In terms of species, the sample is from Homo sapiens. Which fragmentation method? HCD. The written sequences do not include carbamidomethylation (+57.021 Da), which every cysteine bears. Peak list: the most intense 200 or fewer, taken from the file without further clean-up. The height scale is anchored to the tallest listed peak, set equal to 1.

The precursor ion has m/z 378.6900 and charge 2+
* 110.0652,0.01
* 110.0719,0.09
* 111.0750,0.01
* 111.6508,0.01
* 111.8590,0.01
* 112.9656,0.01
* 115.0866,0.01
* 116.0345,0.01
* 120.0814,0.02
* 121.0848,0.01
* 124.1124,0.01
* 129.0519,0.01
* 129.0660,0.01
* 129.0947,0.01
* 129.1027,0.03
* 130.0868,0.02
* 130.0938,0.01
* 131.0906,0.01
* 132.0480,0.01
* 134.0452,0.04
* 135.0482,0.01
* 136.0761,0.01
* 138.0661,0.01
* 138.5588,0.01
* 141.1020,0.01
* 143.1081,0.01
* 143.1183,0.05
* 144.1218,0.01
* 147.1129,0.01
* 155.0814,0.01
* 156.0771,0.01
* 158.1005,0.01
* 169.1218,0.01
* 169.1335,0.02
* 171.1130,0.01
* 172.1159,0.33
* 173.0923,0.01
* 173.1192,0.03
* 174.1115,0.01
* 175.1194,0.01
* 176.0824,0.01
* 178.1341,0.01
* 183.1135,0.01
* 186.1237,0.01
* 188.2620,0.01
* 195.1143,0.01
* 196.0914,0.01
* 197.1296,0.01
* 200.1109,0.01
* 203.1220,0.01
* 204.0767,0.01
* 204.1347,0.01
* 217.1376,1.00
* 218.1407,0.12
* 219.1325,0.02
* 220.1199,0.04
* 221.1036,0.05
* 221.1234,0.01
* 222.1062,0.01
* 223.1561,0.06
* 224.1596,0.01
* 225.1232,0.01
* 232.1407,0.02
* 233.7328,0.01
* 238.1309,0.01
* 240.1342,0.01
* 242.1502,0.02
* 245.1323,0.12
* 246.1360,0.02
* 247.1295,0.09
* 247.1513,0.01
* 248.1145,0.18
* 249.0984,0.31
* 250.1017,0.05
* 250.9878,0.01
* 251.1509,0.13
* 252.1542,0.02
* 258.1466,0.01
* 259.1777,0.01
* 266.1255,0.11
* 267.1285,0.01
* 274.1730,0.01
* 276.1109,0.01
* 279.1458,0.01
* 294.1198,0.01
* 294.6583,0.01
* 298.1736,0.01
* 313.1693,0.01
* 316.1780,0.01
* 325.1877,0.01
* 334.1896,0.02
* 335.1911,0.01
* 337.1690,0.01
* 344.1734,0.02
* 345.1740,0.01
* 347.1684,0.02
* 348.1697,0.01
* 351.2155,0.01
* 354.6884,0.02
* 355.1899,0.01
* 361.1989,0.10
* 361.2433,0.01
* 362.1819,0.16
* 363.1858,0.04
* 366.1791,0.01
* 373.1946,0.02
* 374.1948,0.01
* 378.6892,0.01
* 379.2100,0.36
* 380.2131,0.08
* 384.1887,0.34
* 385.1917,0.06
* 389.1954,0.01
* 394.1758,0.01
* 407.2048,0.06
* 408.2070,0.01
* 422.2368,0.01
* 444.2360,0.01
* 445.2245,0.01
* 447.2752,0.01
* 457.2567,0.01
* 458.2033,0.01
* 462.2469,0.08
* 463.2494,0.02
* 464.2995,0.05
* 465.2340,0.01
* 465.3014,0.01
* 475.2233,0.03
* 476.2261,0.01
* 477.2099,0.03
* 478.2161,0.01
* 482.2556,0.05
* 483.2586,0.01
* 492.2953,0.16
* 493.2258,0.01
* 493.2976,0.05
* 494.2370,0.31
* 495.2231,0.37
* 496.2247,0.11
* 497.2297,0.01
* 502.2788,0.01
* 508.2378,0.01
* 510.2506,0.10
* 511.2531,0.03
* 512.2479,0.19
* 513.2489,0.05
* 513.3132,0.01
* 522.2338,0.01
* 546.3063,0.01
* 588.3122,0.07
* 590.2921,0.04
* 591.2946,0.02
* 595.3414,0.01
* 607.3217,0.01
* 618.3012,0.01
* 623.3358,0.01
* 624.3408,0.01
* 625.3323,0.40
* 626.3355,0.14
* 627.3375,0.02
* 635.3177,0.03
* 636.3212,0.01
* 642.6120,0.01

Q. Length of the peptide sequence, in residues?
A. A total of 6 residues.

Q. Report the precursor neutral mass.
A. Applying (m/z − 1.00728) × 2 yields 755.365 Da.

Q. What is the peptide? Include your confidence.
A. MLQHID [very high, 98%]

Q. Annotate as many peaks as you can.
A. Imm-H = 110.0719, Imm-H isotope = 111.0750, y1-H2O = 116.0345, y1 = 134.0452, y1 isotope = 135.0482, a2 = 217.1376, a2 isotope = 218.1407, internal HI-CO = 223.1561, internal HI-CO isotope = 224.1596, internal QH-CO = 238.1309, internal LQ = 242.1502, b2 = 245.1323, b2 isotope = 246.1360, y2 = 247.1295, y4-NH3++ = 248.1145, internal HI = 251.1509, internal HI isotope = 252.1542, internal QH = 266.1255, internal QH isotope = 267.1285, y5++ = 313.1693, y3-H2O = 366.1791, b3 = 373.1946, b3 isotope = 374.1948, precursor++ = 378.6892, internal LQH = 379.2100, internal LQH isotope = 380.2131, y3 = 384.1887, y3 isotope = 385.1917, a4 = 482.2556, a4 isotope = 483.2586, internal LQHI = 492.2953, b4-NH3 = 493.2258, internal LQHI isotope = 493.2976, y4-H2O = 494.2370, y4-NH3 = 495.2231, y4-NH3 isotope = 496.2247, y4-NH3 2nd isotope = 497.2297, b4 = 510.2506, b4 isotope = 511.2531, y4 = 512.2479, y4 isotope = 513.2489, a5 = 595.3414, y5-H2O = 607.3217, b5 = 623.3358, b5 isotope = 624.3408, y5 = 625.3323, y5 isotope = 626.3355, y5 2nd isotope = 627.3375

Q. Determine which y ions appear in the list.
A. y1, y2, y3, y4 and y5.

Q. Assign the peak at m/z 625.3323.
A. The m/z 625.3323 peak is y5, meaning the last 5 residues (LQHID), charge 1+.

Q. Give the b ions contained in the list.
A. b2, b3, b4 and b5.